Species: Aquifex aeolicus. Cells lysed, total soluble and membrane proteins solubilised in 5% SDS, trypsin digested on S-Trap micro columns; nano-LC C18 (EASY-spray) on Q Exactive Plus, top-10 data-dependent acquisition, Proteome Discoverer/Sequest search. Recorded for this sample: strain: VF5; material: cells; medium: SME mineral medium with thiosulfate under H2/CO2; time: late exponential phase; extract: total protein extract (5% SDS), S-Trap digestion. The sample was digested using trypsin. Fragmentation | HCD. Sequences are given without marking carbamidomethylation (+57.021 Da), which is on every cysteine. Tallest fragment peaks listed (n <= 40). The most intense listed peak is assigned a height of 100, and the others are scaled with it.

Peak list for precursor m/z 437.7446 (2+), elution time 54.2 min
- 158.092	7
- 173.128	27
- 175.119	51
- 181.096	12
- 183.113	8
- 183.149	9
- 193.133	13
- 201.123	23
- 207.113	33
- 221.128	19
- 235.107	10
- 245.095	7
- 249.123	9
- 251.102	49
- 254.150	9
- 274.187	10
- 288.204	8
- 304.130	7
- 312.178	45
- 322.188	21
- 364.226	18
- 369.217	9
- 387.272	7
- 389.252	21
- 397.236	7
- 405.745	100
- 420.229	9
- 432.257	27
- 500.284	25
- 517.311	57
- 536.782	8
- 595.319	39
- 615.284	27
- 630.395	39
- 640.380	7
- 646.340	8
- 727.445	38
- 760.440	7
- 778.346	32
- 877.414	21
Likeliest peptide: M(+15.99)PLQTLR
Conf.: confident
Also possible: none in contention
Mods: oxidation on M1; Chemical formula: C37H67N11O11S; Share of listed intensity explained: 44%; Protein match: Small ribosomal subunit protein uS3 (rpsC, O66437); Position in protein: 174-180; Protein's organism: Aquifex aeolicus; Order taken from the database: none
Assignments:
- 158.092	7 [y1-NH3+]
- 173.128	27 [?]
- 175.119	51 [y1+]
- 181.096	12 [b2-CH4SO+]
- 183.113	8 [?]
- 183.149	9 [?]
- 193.133	13 [?]
- 201.123	23 [?]
- 207.113	33 [?]
- 221.128	19 [?]
- 235.107	10 [?]
- 245.095	7 [b2+]
- 249.123	9 [?]
- 251.102	49 [?]
- 254.150	9 [?]
- 274.187	10 [?]
- 288.204	8 [y2+]
- 304.130	7 [?]
- 312.178	45 [?]
- 322.188	21 [?]
- 364.226	18 [y6++]
- 369.217	9 [?]
- 387.272	7 [?]
- 389.252	21 [y3+]
- 397.236	7 [?]
- 405.745	100 [p-CH4SO++]
- 420.229	9 [?]
- 432.257	27 [?]
- 500.284	25 [y4-NH3+]
- 517.311	57 [y4+]
- 536.782	8 [?]
- 595.319	39 [?]
- 615.284	27 [?]
- 630.395	39 [y5+]
- 640.380	7 [?]
- 646.340	8 [?]
- 727.445	38 [y6+]
- 760.440	7 [?]
- 778.346	32 [?]
- 877.414	21 [?]